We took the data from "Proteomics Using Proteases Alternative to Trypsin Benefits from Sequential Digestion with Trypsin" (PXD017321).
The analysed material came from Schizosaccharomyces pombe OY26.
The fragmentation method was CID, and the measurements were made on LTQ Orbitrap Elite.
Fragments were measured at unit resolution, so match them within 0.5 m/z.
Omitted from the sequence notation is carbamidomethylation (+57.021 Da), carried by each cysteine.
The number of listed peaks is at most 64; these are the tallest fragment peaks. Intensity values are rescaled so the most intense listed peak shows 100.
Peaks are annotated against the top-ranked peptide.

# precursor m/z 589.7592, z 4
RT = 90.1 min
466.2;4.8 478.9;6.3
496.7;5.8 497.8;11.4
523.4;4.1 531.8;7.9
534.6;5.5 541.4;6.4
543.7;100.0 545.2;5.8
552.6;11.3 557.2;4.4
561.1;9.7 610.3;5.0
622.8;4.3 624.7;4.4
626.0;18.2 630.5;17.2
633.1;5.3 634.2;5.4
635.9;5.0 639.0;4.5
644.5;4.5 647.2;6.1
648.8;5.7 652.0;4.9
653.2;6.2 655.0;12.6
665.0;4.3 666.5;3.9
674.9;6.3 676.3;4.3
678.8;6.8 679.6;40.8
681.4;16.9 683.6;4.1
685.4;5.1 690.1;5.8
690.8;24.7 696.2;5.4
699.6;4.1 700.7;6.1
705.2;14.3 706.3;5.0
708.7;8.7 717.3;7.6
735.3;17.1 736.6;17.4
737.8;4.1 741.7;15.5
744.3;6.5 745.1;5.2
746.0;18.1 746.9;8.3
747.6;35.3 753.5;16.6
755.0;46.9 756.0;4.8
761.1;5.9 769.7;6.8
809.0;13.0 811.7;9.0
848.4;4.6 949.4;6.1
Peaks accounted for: 552.6 [y_8++], 626.0 [y_9++], 681.4 [y_10-H2O++], 690.8 [y_10++], 705.2 [y_16+++], 735.3 [b_6], 746.0 [y_11-H2O++], 747.6 [y_17+++], 755.0 [y_11++], 811.7 [y_12++], 848.4 [b_7]
Peptide: DKSEDCIEEFFHLYHCAR
Chance of being right: 0.99
Modified residues: only the fixed ones; Monoisotopic mass: 2355.0049 Da; Explained intensity: 31%; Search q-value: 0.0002; Source protein: Cytochrome b-c1 complex subunit 6 (qcr6, O42932); Precursor neutral mass: 2355.008 Da